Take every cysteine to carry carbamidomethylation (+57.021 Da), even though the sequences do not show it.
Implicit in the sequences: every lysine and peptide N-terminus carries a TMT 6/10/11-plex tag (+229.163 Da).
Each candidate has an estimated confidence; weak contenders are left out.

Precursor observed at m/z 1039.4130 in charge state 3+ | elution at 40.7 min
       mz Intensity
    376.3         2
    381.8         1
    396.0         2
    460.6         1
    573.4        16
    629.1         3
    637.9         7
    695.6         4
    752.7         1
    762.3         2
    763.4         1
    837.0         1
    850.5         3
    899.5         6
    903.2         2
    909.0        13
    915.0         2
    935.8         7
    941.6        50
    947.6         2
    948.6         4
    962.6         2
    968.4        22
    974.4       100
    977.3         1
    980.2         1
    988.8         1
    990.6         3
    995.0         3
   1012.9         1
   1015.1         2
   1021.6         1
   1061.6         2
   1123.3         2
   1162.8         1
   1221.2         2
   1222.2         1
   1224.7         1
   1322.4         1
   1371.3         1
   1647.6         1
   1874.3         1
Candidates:
1. ANLS[+79.9663]S[+79.9663]DEDGS[+79.9663]S[+79.9663]DDEPEEGKK (confidence 80%)
Observed mass: 3115.217 Da
Peaks accounted for: 396.0: y3(2+), 573.4: y6(2+), 629.1: y7-H2O(2+), 637.9: y7(2+), 899.5: y12-H3PO4(2+), 948.6: y12(2+), 1061.6: y14-H2O(2+)

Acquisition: Species of origin: Homo sapiens. Experimental condition: strain: HEK293T; material: cells; extract: phosphopeptide enrichment (Fe-NTA); fraction: 2. The peptides come from proteins digested with trypsin. Acquired on Orbitrap Fusion Lumos with CID. Expect fragment mass errors of up to 0.5 m/z.